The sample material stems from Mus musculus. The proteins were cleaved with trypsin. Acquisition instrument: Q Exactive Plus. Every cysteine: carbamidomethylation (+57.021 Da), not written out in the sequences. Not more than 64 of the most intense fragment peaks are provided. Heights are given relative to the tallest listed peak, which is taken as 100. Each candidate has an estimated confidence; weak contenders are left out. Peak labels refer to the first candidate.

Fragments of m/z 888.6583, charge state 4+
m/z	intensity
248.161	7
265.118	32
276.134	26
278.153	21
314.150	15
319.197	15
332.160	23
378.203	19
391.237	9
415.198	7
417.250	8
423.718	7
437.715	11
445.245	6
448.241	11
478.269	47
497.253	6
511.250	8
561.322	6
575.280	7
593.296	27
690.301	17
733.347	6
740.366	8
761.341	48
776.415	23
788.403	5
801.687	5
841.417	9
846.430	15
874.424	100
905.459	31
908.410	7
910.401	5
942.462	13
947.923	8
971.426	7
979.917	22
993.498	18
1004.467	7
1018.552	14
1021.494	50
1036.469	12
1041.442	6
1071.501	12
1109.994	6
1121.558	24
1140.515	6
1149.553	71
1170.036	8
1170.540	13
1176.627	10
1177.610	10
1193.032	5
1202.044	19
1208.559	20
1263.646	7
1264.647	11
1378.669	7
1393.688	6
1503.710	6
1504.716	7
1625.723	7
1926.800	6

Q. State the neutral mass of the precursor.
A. Result 3550.604 Da; calc: (m/z − 1.00728) × 4.

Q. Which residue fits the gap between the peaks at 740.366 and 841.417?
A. The match is threonine (T): gap 101.051, residue mass 101.048.

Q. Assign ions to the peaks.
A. 278.15 y2 +MK, 391.24 y3 +I, 478.27 y4 +S, 593.30 y5 +N[Deamidated], 740.37 y6 +F, 841.42 y7 +T, 942.46 y8 +T, 1071.50 y9 +E, 1208.56 y10 +H, 1378.67 y12 +GI, 1625.72 y14 +SC, 979.92 y17(2+) +GM[Oxidation]E, 1036.47 y18(2+) +L, 1109.99 y19(2+) +F, 1202.04 y21(2+) +PS, 801.69 y21(3+), 690.30 b5, 761.34 b6 +A, 874.42 b7 +L, 437.72 b7(2+), 1021.49 b8 +F, 511.25 b8(2+), 1149.55 b9 +Q, 575.28 b9(2+), 947.92 y17-CH4SO(2+), 1170.04 y21-CH4SO(2+), 1193.03 y21-H2O(2+), 1004.47 b8-NH3, 733.35 a6, 846.43 a7, 993.50 a8, 1121.56 a9, 276.13 int FQ, 314.15 int PSF-H2O, 332.16 int PSF, 445.25 int PSFL, 1170.54 y21-CH4SO(2+) M+1

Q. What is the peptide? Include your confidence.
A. FRCPEALFQPSFLGM[Oxidation]ESCGIHETTFN[Deamidated]SIMK
Chance of being right: 0.99

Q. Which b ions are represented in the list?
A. b5, b6, b7, b8 and b9.